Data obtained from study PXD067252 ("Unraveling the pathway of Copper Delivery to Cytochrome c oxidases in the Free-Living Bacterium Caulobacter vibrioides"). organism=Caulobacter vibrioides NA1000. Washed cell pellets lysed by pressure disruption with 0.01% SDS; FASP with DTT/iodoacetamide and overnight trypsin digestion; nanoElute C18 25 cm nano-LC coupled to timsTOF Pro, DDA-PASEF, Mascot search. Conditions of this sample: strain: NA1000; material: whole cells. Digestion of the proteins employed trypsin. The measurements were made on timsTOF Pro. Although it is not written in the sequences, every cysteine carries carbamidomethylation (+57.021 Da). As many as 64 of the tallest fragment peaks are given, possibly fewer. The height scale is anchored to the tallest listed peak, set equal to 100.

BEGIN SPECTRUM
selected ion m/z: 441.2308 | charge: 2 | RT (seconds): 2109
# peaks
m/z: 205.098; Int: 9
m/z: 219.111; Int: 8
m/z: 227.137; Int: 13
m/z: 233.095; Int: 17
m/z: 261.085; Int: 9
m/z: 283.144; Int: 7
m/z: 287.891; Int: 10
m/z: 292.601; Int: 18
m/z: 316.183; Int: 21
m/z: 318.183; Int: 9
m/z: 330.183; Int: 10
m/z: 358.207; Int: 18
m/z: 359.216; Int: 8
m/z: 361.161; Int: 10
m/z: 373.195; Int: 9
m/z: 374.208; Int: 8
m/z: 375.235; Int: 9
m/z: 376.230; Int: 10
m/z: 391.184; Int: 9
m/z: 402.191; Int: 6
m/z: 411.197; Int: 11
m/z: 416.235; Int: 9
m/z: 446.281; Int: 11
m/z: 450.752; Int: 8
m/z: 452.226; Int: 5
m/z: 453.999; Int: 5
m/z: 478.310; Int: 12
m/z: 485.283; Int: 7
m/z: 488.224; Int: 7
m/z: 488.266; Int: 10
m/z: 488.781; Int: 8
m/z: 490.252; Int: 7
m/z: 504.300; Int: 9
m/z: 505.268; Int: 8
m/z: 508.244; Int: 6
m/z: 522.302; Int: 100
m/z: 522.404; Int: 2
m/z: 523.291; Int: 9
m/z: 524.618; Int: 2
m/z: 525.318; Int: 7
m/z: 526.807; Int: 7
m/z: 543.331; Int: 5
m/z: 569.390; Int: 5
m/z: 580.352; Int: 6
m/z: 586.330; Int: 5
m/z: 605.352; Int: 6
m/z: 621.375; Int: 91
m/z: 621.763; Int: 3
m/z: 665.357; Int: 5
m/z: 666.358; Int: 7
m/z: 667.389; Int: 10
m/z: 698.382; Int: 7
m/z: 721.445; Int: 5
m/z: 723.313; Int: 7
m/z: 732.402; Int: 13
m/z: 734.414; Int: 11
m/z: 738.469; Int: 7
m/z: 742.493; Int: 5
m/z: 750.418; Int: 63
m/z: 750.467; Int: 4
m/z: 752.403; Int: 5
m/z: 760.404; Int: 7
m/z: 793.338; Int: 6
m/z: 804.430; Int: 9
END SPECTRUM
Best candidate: MEVFSIR - 0.98
Precursor error: -0.7 ppm; From protein: Bifunctional uridylyltransferase/uridylyl-removing enzyme (glnD, B8GWX0); Protein positions: 269-275; Protein's organism: Caulobacter vibrioides; Stretches of unproven order: S5-R7
Fragment annotation:
- y4, 522.302
- y5, 621.375
- y6, 750.418
- y3-NH3, 358.207
- a2, 233.095
- y6-H2O, 732.402
- y3, 375.235
- y4-H2O, 504.300
- y4-NH3, 505.268